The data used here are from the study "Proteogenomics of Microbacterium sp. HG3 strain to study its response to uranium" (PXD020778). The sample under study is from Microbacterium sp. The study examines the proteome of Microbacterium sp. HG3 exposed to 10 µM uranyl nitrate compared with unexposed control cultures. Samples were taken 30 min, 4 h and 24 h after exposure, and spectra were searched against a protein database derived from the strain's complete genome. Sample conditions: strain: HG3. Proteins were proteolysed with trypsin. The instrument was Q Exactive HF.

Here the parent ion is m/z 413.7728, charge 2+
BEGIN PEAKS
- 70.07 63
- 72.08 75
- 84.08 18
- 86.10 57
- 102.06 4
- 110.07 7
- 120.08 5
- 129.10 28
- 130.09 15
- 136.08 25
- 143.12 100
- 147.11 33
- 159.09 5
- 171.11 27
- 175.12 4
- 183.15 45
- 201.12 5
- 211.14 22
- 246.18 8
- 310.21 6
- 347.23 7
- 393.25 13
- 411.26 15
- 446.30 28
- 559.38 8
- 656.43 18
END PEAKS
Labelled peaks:
| m/z | ion |
|---|---|
| 147.11 | y1 +K |
| 246.18 | y2 +V |
| 347.23 | y3 +T |
| 446.30 | y4 +V |
| 559.38 | y5 +I |
| 656.43 | y6 +P |
| 171.11 | b2 +AV |
| 129.10 | y1-18 |
| 130.09 | y1-17 |
| 143.12 | a2 |
| 183.15 | int PI-28 |
| 201.12 | int VT |
| 211.14 | int PI |
| 310.21 | int VPI |
| 411.26 | int PIVT |
| 70.07 | immonium P |
| 72.08 | immonium V |
| 84.08 | immonium K-17 |
| 86.10 | immonium L/I |
Plausible peptides:
- AVPIVTVK | very strong, 99%
Molecular formula: C39H71N9O10
Theoretical neutral mass: 825.5324 Da
Error: -1.6 ppm
Explained intensity: 90%
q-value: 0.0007